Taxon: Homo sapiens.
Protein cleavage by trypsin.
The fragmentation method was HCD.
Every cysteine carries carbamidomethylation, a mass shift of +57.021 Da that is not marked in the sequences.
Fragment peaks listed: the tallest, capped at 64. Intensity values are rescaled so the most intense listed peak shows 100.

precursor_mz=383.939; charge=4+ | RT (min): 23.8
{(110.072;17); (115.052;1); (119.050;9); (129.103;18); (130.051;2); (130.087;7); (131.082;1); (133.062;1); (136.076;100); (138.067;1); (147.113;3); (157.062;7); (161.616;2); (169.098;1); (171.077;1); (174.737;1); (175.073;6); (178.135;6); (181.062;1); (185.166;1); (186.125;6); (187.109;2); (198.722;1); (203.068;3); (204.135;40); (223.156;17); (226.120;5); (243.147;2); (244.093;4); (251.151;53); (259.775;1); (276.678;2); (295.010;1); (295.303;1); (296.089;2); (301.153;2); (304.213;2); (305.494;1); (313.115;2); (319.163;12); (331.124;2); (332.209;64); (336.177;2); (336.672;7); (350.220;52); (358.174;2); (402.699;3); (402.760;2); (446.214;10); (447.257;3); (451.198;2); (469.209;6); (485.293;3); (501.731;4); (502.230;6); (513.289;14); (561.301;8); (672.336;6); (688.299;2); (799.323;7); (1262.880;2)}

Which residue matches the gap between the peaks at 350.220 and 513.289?
The difference is 163.069, which corresponds to tyrosine (Y), residue mass 163.063.

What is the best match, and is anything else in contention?
HLVYESDQNKDGK
Confidence: 99%

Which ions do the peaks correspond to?
110.072	imm(H)
129.103	y1-H2O+
130.087	y1-NH3+
136.076	imm(Y)
147.113	y1+
175.073	internal-SD-CO
186.125	y2-H2O+
187.109	y2-NH3+
203.068	internal-SD
204.135	y2+
223.156	a2+
243.147	internal-NK
244.093	internal-DQ
251.151	b2+
301.153	y3-H2O+
313.115	internal-SDQ-H2O
319.163	y3+
331.124	internal-SDQ
332.209	b3-H2O+
336.177	y6-H2O++
336.672	y6-NH3++
350.220	b3+
358.174	internal-NKD
402.699	y7++
446.214	y8++
447.257	y4+
501.731	y9-H2O++
513.289	b4+
561.301	y5+
672.336	y6-NH3+

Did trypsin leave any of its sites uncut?
Yes: after K10 (1 in all).

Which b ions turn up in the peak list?
b2, b3 and b4.

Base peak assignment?
The identity of the m/z 136.076 peak is imm(Y): the immonium ion of tyrosine.